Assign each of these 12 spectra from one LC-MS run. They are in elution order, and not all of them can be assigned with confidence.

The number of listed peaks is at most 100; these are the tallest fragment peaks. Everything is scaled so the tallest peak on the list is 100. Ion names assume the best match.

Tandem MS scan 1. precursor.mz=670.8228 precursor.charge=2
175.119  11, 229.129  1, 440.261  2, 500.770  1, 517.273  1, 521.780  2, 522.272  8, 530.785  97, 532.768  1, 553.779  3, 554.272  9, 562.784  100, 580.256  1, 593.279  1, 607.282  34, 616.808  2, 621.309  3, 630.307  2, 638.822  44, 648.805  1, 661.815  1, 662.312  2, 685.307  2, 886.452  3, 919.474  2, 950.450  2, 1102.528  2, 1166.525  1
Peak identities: y1+ 175.119; y5+ 685.307; y9++ 562.784; b10+ 1166.525; y5-CH4SO+ 621.309; y9-CH4SO++ 530.785; y9-H2O++ 553.779; y9-NH3++ 554.272; b10-CH4SO+ 1102.528; p-CH4SO++ 638.822; p-H2O++ 661.815; p-NH3++ 662.312; internal-PSVR 440.261
ID: TDPSVRPM[Oxidation]HER
How sure: good
Modifications: oxidation on M8
Protein's organism: Homo sapiens

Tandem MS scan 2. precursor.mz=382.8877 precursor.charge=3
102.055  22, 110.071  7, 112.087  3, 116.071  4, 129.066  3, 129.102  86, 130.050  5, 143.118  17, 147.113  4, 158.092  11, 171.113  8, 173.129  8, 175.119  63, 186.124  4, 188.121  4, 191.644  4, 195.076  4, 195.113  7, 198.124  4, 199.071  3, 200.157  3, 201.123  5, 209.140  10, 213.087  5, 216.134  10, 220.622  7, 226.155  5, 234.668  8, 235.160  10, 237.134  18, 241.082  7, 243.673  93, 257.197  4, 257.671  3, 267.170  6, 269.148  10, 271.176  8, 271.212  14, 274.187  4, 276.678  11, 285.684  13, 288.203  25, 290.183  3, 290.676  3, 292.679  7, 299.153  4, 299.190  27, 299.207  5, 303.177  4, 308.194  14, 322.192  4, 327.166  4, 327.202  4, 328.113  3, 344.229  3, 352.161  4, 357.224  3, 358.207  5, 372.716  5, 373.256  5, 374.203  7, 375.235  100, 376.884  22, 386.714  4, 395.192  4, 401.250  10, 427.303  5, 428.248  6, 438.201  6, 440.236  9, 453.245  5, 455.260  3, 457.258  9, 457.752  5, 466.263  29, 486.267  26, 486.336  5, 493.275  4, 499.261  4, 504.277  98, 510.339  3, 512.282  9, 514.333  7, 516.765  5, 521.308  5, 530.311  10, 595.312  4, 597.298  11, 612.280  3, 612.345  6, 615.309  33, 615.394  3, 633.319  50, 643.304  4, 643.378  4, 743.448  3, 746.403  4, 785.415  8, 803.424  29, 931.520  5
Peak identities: y1+ 175.119; y2+ 288.203; y3+ 375.235; y3++ 188.121; y4+ 504.277; y5+ 633.319; y6+ 746.403; y7+ 803.424; y8+ 931.520; y8++ 466.263; y9++ 530.311; b2+ 216.134; b3+ 344.229; b4+ 401.250; b5+ 514.333; b5++ 257.671; b6+ 643.378; b6++ 322.192; b7++ 386.714; y1-NH3+ 158.092; y2-NH3+ 271.176; y3-H2O+ 357.224; y3-NH3+ 358.207; y4-H2O+ 486.267; y5-H2O+ 615.309; y7-H2O+ 785.415; y8-H2O++ 457.258; y8-NH3++ 457.752; y9-H2O++ 521.308; b2-H2O+ 198.124; b3-NH3+ 327.202; a4+ 373.256; a5+ 486.336; p-H2O+++ 376.884; internal-GI-CO 143.118; internal-GI 171.113; internal-SL-CO 173.129; internal-KG 186.124; internal-SL 201.123; internal-KK 257.197; internal-KGI 299.207; internal-KKGI 427.303; internal-KGIE 428.248; immonium E 102.055; immonium R-NH3 112.087
ID: SKKGIEESLR
How sure: firm
Modifications: none
Protein's organism: Homo sapiens

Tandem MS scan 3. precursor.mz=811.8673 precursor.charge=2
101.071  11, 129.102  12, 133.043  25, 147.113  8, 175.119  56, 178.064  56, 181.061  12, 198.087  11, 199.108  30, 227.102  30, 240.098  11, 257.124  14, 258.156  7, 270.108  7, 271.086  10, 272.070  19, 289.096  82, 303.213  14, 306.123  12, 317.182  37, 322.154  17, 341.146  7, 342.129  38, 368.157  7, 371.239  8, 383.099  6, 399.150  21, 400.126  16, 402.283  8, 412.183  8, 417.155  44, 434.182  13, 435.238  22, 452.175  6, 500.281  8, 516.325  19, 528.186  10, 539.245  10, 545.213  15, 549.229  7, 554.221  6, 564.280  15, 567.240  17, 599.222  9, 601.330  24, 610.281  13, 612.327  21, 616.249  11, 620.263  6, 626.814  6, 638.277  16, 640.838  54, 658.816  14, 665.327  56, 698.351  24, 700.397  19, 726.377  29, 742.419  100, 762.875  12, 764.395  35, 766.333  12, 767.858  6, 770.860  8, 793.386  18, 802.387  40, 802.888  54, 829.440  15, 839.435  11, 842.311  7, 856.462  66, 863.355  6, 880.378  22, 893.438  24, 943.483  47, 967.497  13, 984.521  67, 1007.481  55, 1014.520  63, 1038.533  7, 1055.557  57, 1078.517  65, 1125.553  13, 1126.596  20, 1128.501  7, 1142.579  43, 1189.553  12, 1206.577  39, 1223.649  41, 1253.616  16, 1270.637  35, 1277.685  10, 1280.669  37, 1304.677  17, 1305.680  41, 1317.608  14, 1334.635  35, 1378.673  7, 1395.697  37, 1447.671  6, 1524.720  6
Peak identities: y1+ 175.119; y2+ 322.154; y3+ 435.238; y4+ 564.280; y5+ 665.327; y6+ 764.395; y7+ 893.438; y8+ 1007.481; y9+ 1078.517; y10+ 1206.577; y11+ 1334.635; b2+ 289.096; b3+ 417.155; b4+ 545.213; b5+ 616.249; y2-CH4SO+ 258.156; y3-CH4SO+ 371.239; y4-CH4SO+ 500.281; y5-CH4SO+ 601.330; y6-CH4SO+ 700.397; y7-CH4SO+ 829.440; y8-CH4SO+ 943.483; y9-CH4SO+ 1014.520; y10-CH4SO+ 1142.579; y10-NH3+ 1189.553; y11-CH4SO+ 1270.637; y11-NH3+ 1317.608; y11-H2O++ 658.816; b2-H2O+ 271.086; b2-NH3+ 272.070; b3-NH3+ 400.126; b4-NH3+ 528.186; b5-NH3+ 599.222; b7-NH3+ 842.311; a1+ 133.043; immonium Q 101.071
ID: C[Carbamidomethyl]QQQANEVTEIM[Oxidation]R
How sure: firm
Modifications: carbamidomethylation on C1 and oxidation on M12
Protein's organism: Homo sapiens

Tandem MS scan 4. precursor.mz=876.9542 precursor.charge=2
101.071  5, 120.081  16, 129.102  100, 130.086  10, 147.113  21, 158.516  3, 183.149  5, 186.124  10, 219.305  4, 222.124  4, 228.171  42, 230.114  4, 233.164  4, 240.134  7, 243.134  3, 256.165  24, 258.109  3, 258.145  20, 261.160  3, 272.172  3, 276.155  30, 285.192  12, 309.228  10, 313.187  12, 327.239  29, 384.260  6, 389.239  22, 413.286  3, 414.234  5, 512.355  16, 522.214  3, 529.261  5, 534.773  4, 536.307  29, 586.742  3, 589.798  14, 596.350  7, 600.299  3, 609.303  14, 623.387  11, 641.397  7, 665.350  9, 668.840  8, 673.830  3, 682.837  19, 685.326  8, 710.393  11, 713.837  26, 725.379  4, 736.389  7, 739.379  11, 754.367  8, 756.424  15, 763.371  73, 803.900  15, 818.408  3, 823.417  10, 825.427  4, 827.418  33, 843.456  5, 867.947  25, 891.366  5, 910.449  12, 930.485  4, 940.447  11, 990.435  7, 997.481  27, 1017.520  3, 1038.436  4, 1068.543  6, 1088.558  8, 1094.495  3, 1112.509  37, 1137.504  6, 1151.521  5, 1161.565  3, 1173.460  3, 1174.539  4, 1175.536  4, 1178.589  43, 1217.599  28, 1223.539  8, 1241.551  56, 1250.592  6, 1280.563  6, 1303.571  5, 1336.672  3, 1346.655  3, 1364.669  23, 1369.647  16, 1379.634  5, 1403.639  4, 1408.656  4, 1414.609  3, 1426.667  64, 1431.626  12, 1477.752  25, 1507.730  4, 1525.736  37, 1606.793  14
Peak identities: y1+ 147.113; y2+ 276.155; y3+ 389.239; y4+ 536.307; y5+ 665.350; y6+ 736.389; y7+ 823.417; y8+ 910.449; y9+ 997.481; y10+ 1112.509; y11+ 1241.551; y12+ 1369.647; y12++ 685.326; y13+ 1426.667; y13++ 713.837; y14+ 1525.736; y14++ 763.371; y15++ 827.418; b2+ 228.171; b3+ 327.239; b4+ 384.260; b5+ 512.355; b6+ 641.397; b7+ 756.424; b8+ 843.456; b9+ 930.485; b10+ 1017.520; b11+ 1088.558; b12+ 1217.599; b12++ 609.303; b13+ 1364.669; b13++ 682.837; b14+ 1477.752; b14++ 739.379; b15+ 1606.793; b15++ 803.900; y1-H2O+ 129.102; y1-NH3+ 130.086; y2-H2O+ 258.145; y10-H2O+ 1094.495; y11-H2O+ 1223.539; y13-H2O+ 1408.656; y14-H2O+ 1507.730; y14-H2O++ 754.367; y15-H2O++ 818.408; b3-H2O+ 309.228; b6-H2O+ 623.387; b12-H2O++ 600.299; b13-H2O+ 1346.655; b13-H2O++ 673.830; a13+ 1336.672; p-H2O++ 867.947; internal-GK 186.124; internal-FL-CO 233.164; internal-LE 243.134; internal-FL 261.160; internal-KVG 285.192; internal-KVGK 413.286; internal-VGKE 414.234; immonium F 120.081
ID: VKVGKEDSSSAEFLEK
How sure: firm
Modifications: none
Protein's organism: Homo sapiens

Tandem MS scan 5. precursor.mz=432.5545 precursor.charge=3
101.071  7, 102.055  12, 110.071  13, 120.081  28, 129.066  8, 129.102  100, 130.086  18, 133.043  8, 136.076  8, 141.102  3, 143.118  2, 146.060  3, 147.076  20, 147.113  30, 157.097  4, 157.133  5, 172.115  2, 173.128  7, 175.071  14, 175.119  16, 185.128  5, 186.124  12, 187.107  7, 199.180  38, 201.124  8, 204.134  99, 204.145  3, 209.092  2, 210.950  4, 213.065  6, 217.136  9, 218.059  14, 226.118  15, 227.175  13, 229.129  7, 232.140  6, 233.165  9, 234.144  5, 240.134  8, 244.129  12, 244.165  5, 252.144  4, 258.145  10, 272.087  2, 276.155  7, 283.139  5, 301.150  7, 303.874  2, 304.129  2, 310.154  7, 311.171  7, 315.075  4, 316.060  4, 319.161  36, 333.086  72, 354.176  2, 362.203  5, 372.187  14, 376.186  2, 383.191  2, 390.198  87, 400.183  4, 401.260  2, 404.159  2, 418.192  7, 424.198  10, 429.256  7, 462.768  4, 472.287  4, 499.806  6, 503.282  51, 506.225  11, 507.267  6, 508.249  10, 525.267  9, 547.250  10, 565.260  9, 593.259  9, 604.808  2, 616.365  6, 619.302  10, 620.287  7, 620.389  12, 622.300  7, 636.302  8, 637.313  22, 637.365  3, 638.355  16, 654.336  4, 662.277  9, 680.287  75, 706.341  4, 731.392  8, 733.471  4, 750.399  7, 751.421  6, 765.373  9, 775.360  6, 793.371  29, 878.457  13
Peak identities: y1+ 147.113; y2+ 204.134; y3+ 319.161; y4+ 390.198; y5+ 503.282; y5++ 252.144; y6+ 616.365; y7+ 731.392; y8+ 878.457; y11++ 604.808; b2+ 175.071; b4+ 418.192; b5+ 565.260; b6+ 680.287; b7+ 793.371; y1-H2O+ 129.102; y1-NH3+ 130.086; y2-H2O+ 186.124; y2-NH3+ 187.107; y3-H2O+ 301.150; y4-H2O+ 372.187; b3-H2O+ 272.087; b4-H2O+ 400.183; b5-H2O+ 547.250; b6-H2O+ 662.277; b7-H2O+ 775.360; a2+ 147.076; a7+ 765.373; internal-IA-CO 157.133; internal-IA 185.128; internal-II-CO 199.180; internal-II 227.175; internal-DK 244.129; internal-FDI 376.186; internal-DKFD 506.225; immonium F 120.081
ID: SSDKFDIIADGK
How sure: firm
Modifications: none
Protein's organism: Homo sapiens

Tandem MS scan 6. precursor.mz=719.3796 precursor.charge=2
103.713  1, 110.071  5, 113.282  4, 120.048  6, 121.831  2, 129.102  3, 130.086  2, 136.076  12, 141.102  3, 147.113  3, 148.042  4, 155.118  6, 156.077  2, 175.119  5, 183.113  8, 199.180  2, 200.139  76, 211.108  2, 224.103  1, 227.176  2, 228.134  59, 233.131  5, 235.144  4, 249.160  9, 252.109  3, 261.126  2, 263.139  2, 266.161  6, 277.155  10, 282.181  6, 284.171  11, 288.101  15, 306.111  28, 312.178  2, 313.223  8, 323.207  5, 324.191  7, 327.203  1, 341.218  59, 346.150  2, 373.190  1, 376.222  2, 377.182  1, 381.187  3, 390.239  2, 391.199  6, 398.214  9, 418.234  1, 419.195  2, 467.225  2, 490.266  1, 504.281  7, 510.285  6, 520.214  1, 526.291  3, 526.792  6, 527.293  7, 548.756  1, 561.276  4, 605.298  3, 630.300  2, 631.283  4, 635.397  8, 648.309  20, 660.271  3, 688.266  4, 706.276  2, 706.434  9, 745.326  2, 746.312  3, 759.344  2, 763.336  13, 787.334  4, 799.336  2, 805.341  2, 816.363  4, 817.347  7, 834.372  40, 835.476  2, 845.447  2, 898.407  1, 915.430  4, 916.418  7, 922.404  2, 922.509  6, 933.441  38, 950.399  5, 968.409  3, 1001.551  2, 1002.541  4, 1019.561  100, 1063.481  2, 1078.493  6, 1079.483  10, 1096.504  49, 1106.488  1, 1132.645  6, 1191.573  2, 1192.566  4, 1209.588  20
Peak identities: y1+ 175.119; y2+ 312.178; y5+ 635.397; y6+ 706.434; y7+ 835.476; y8+ 922.509; y9+ 1019.561; y9++ 510.285; y10+ 1132.645; b3+ 306.111; b4+ 419.195; y9-H2O+ 1001.551; y9-NH3+ 1002.541; b3-H2O+ 288.101; a4+ 391.199; internal-APL 282.181; immonium H 110.071
ID: GTM[Oxidation]IPSEAPLLHR
How sure: firm
Modifications: oxidation on M3
Protein's organism: Homo sapiens
Likely also present: NLLYVADSYNHK (2+), giving y1+ 147.113; b2+ 228.134; y2+ 284.171; b3+ 341.218; y3+ 398.214; b4+ 504.281; y4+ 561.276; y5+ 648.309; y6+ 763.336; y7+ 834.372; y8+ 933.441; y9+ 1096.504; y10+ 1209.588

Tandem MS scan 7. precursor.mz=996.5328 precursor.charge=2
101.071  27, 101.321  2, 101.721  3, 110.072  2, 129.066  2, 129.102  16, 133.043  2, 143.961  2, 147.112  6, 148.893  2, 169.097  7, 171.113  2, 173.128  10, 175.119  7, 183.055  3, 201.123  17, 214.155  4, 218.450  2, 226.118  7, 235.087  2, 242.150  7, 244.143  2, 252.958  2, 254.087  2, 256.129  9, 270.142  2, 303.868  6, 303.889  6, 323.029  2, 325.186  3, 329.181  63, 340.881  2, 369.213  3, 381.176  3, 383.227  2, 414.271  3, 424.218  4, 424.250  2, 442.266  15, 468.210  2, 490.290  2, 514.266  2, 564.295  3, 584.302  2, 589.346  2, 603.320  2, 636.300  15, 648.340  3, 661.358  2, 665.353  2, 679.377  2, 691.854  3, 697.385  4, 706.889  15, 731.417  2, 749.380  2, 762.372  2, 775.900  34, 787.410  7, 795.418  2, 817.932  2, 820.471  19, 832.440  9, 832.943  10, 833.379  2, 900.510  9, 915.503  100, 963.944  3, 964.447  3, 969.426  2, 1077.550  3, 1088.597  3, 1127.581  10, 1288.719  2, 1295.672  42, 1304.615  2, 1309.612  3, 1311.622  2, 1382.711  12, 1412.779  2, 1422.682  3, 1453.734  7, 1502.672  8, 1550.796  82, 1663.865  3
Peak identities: y1+ 147.112; y6+ 731.417; y8+ 915.503; y10+ 1127.581; y10++ 564.295; y12+ 1295.672; y12++ 648.340; y13+ 1382.711; y13++ 691.854; y14+ 1453.734; y15+ 1550.796; y15++ 775.900; y16+ 1663.865; y16++ 832.440; b2+ 201.123; b3+ 329.181; b4+ 442.266; b7+ 697.385; b11+ 1077.550; y1-H2O+ 129.102; b4-H2O+ 424.250; b7-H2O+ 679.377; b15-NH3++ 749.380; b17-H2O++ 832.943; a2+ 173.128; a4+ 414.271; internal-PA 169.097; internal-LQ-CO 214.155; internal-LQ 242.150; internal-PAS 256.129; internal-LPAS 369.213; internal-PAPD 381.176; internal-PASPA 424.218; immonium Q 101.071
ID: SLQLPASPAPDPSPRPAYK
How sure: firm
Modifications: none
Protein's organism: Homo sapiens

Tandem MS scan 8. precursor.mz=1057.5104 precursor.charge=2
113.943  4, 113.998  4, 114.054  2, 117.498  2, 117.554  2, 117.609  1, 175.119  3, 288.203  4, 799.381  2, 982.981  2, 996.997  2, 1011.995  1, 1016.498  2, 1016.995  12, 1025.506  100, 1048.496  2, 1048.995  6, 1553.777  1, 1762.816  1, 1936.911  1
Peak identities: y1+ 175.119; y2+ 288.203; y13+ 1553.777; b15-CH4SO+ 1762.816; p-CH4SO++ 1025.506; p-H2O++ 1048.496; p-NH3++ 1048.995
ID: RM[Oxidation]QEVYNFNAINNSEIR
How sure: tentative

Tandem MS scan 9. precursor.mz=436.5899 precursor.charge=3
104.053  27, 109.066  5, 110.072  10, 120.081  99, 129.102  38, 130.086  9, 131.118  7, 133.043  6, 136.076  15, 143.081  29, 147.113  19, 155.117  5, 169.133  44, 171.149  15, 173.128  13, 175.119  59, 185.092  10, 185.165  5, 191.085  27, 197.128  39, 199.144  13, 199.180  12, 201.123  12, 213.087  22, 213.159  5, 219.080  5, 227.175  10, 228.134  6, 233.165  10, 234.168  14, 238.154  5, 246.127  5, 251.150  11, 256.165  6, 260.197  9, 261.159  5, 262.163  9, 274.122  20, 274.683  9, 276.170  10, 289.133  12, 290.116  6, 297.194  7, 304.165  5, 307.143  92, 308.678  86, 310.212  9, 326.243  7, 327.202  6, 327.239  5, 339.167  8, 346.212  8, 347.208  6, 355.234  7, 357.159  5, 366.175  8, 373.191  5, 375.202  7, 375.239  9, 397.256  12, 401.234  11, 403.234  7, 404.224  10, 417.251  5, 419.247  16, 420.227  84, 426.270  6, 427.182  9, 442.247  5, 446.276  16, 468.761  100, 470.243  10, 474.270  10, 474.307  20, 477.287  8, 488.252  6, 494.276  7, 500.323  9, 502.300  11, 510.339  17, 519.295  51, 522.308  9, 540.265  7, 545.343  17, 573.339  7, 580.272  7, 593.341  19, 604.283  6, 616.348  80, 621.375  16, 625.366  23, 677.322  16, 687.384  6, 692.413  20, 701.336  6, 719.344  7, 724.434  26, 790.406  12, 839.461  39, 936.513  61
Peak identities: y1+ 147.113; y2+ 307.143; y3+ 420.227; y4+ 519.295; y5+ 616.348; y5++ 308.678; y6+ 687.384; b2+ 276.170; b3+ 375.239; b4+ 474.307; b5+ 621.375; b6+ 692.413; y1-H2O+ 129.102; y1-NH3+ 130.086; y2-H2O+ 289.133; y2-NH3+ 290.116; internal-PVI 310.212; internal-KVV 327.239; internal-VVF 346.212; internal-VIC[Carbamidomethyl] 373.191; internal-VVFA 417.251; internal-PVIC[Carbamidomethyl] 470.243; immonium F 120.081; immonium C(cam) 133.043
ID: FKVVFAPVIC[Carbamidomethyl]K
How sure: firm
Modifications: carbamidomethylation on C10
Protein's organism: Homo sapiens

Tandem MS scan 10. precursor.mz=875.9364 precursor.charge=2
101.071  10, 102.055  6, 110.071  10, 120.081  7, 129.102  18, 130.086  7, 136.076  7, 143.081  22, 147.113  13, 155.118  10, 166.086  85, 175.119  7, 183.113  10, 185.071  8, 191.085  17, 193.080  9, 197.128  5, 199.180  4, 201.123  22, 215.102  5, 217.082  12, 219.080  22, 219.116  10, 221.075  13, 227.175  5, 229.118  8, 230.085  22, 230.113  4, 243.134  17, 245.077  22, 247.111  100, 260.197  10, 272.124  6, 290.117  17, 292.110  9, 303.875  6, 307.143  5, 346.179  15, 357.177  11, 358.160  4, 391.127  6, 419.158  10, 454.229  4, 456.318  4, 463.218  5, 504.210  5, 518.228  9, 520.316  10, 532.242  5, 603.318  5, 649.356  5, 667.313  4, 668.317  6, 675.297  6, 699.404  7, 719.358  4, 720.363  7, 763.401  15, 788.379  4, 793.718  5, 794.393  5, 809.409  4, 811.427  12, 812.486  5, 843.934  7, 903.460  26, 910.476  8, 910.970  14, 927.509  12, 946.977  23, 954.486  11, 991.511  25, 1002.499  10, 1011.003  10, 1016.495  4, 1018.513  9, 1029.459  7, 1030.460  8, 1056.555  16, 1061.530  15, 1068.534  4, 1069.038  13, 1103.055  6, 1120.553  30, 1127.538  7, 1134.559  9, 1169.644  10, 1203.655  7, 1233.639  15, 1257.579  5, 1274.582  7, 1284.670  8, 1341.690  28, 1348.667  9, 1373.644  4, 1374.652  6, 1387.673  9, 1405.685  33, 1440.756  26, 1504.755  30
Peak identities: y1+ 147.113; y2+ 260.197; y4+ 520.316; y5+ 649.356; y6+ 763.401; y8+ 991.511; y9+ 1120.553; y10+ 1233.639; y11+ 1348.667; y12+ 1405.685; y13+ 1504.755; b2+ 247.111; b3+ 346.179; b5+ 518.228; y1-H2O+ 129.102; y1-NH3+ 130.086; y4-CH4SO+ 456.318; y6-CH4SO+ 699.404; y7-CH4SO+ 812.486; y8-CH4SO+ 927.509; y9-CH4SO+ 1056.555; y10-CH4SO+ 1169.644; y11-CH4SO+ 1284.670; y12-CH4SO+ 1341.690; y12-H2O+ 1387.673; y13-CH4SO+ 1440.756; b2-CH4SO+ 183.113; b5-CH4SO+ 454.229; a2+ 219.116; p-CH4SO++ 843.934; internal-VGD 272.124; internal-INE 357.177; internal-DLE 358.160; internal-NEM[Oxidation] 391.127; internal-M[Oxidation]VGD 419.158; internal-INEM[Oxidation] 504.210; immonium E 102.055
ID: VM[Oxidation]VGDLEDINEM[Oxidation]IIK
How sure: firm
Modifications: oxidation on M2 and oxidation on M12
Protein's organism: Homo sapiens

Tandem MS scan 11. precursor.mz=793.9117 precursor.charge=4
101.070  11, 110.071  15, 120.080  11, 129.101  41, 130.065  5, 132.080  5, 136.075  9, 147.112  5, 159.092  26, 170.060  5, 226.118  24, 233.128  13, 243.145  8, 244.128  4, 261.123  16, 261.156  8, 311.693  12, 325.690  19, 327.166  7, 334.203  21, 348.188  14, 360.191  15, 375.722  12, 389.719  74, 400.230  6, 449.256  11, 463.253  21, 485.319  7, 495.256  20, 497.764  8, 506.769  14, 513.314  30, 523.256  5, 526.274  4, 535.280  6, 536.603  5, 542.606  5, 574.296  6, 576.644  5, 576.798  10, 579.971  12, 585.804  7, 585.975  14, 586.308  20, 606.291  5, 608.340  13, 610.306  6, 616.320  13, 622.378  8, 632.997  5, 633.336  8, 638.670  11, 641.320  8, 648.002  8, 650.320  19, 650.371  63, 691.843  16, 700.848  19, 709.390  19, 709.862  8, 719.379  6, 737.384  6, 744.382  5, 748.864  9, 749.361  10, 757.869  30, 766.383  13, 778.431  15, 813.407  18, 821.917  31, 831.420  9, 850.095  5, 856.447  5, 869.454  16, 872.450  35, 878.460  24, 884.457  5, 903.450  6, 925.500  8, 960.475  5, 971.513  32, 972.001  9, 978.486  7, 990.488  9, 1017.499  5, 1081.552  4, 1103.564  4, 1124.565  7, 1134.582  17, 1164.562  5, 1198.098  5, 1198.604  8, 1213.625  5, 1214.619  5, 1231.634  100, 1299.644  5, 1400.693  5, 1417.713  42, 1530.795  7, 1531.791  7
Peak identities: y1+ 147.112; y2+ 261.156; y3+ 348.188; y4+ 495.256; y5+ 608.340; y6+ 709.390; y7+ 872.450; y8+ 971.513; y9+ 1134.582; y10+ 1231.634; y10++ 616.320; y11+ 1417.713; y12+ 1530.795; y19++ 1124.565; y20++ 1198.098; b4+ 400.230; b5+ 513.314; b6+ 650.371; b6++ 325.690; b7+ 778.431; b7++ 389.719; b8+ 925.500; b8++ 463.253; b9++ 506.769; b10++ 535.280; b11++ 585.804; b12+ 1299.644; b12++ 650.320; b13+ 1400.693; b13++ 700.848; b14++ 757.869; b15++ 821.917; b16++ 878.460; b16+++ 585.975; b17+++ 648.002; y1-H2O+ 129.101; y2-H2O+ 243.145; y2-NH3+ 244.128; y10-H2O+ 1213.625; b9-H2O++ 497.764; b10-H2O++ 526.274; b11-H2O++ 576.798; b12-H2O++ 641.320; b13-H2O++ 691.843; b14-H2O++ 748.864; b14-NH3++ 749.361; b15-NH3++ 813.407; b16-H2O++ 869.454; a5+ 485.319; a6+ 622.378; internal-PY-CO 233.128; internal-PY 261.123; internal-PYV 360.191; internal-PYVY 523.256; internal-PYVYTL 737.384; immonium Q 101.070; immonium H 110.071; immonium F 120.080; immonium Y 136.075; immonium W 159.092; b16+++ isotope 586.308; y20++ isotope 1198.604; y10-H2O+ isotope 1214.619; y12+ isotope 1531.791
ID: SRGVLHQFSGTETNKIWPYVYTLFSNK
How sure: firm
Modifications: none
Protein's organism: Homo sapiens

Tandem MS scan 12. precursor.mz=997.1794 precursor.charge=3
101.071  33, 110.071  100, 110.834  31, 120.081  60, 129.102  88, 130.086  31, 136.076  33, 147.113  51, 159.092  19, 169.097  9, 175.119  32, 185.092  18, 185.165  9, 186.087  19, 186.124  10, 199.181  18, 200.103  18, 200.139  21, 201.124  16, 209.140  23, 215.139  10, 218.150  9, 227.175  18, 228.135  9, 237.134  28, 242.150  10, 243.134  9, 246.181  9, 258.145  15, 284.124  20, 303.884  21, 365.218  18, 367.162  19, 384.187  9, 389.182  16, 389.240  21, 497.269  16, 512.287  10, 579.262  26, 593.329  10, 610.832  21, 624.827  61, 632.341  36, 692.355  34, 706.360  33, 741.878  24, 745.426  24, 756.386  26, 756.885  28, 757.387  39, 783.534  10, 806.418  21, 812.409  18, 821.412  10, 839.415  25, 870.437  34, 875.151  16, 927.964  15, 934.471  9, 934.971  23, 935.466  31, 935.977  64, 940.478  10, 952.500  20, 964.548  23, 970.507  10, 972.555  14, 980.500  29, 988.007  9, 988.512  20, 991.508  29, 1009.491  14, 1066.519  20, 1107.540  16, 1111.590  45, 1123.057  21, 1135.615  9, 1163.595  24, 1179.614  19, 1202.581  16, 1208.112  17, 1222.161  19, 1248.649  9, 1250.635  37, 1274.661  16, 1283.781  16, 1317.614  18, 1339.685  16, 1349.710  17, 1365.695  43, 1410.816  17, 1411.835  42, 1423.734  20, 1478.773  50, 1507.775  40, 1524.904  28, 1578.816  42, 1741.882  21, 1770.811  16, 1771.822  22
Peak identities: y1+ 147.113; y3+ 389.240; y5+ 632.341; y6+ 745.426; y8+ 972.555; y9+ 1135.615; y10+ 1250.635; y11+ 1349.710; y13+ 1507.775; y14+ 1578.816; y15+ 1741.882; b2+ 186.124; b10+ 1111.590; b11+ 1248.649; b11++ 624.827; b12++ 706.360; b13++ 741.878; b17++ 927.964; b18++ 1009.491; b19++ 1066.519; b20++ 1123.057; b22++ 1208.112; y1-H2O+ 129.102; y1-NH3+ 130.086; y2-H2O+ 258.145; y17-NH3++ 988.007; b2-NH3+ 169.097; b9-H2O+ 980.500; p-NH3+++ 991.508; internal-LI-CO 199.181; internal-NI-CO 200.139; internal-SL 201.124; internal-LE-CO 215.139; internal-LI 227.175; internal-NI 228.135; internal-LE 243.134; immonium Q 101.071; immonium H 110.071; immonium F 120.081; immonium Y 136.076; immonium W 159.092; y17-NH3++ isotope 988.512
ID: GKQEAHFSLIHYAGTVDYNILGWLEK
How sure: firm
Modifications: none
Protein's organism: Homo sapiens

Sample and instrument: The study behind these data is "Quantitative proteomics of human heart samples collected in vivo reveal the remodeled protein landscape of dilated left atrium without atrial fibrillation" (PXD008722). Taxonomy: Homo sapiens. Conditions of this sample: material: right atrium biopsy; clinical group: mitral valve regurgitation; fraction: 7. The peptides come from proteins digested with trypsin. Fragmentation: HCD; instrument: Q Exactive.